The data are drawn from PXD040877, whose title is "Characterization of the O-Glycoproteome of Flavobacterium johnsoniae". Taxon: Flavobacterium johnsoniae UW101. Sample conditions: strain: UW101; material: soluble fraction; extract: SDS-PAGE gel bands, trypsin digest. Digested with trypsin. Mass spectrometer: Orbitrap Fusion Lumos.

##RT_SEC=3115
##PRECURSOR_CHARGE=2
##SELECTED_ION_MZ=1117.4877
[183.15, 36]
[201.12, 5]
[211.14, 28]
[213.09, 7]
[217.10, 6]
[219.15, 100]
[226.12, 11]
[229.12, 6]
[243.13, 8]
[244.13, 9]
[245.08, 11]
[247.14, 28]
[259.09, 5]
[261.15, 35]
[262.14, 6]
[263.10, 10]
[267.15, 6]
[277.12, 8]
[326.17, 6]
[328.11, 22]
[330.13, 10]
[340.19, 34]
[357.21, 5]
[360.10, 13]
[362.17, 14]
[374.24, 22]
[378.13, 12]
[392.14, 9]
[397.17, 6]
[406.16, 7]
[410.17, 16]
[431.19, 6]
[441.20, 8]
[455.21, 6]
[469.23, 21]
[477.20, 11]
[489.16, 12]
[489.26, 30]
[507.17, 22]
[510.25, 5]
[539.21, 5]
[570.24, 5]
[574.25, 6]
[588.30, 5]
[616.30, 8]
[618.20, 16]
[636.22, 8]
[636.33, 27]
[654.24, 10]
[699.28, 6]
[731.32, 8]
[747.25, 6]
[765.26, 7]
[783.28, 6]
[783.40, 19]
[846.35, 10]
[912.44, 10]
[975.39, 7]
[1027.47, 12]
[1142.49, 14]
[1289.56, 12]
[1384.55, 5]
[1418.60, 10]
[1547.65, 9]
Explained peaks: 261.15 -> y2 | 374.24 -> y3 | 489.26 -> y4 | 636.33 -> y5 | 783.40 -> y6 | 912.44 -> y7 | 1027.47 -> y8 | 1142.49 -> y9 | 1289.56 -> y10 | 1418.60 -> y11 | 1547.65 -> y12 | 247.14 -> b2 | 362.17 -> b3 | 477.20 -> b4 | 574.25 -> b5 | 244.13 -> y2-NH3 | 357.21 -> y3-NH3 | 219.15 -> a2 | 183.15 -> internal PL-CO | 201.12 -> internal DL-CO | 211.14 -> internal PL | 213.09 -> internal DP | 229.12 -> internal DL | 243.13 -> internal LE | 245.08 -> internal DE | 259.09 -> internal EE | 263.10 -> internal FD | 277.12 -> internal EF | 326.17 -> internal DPL | 328.11 -> internal DDP | 330.13 -> internal VDD | 340.19 -> internal PLE | 360.10 -> internal DDE | 378.13 -> internal FDD | 392.14 -> internal EFD | 406.16 -> internal EEF | 410.17 -> internal FFD | 441.20 -> internal DDPL | 455.21 -> internal DPLE | 469.23 -> internal PLEE | 507.17 -> internal EFDD | 539.21 -> internal DEFF | 616.30 -> internal PLEEF | 731.32 -> internal PLEEFD
Possible peptides:
#1 FVDDPLEEFDDEFFDLNK	99%
PTMs: none | Formula: C103H140N20O36 | Calculated monoisotopic mass: 2232.9739 Da | Explained intensity: 82% | Backbone bonds with an ion: 15 of 17 | From protein: Hypothetical lipoprotein (Fjoh_1816, A5FIX3) | Protein's organism: Flavobacterium johnsoniae | Precursor neutral mass: 2232.961 Da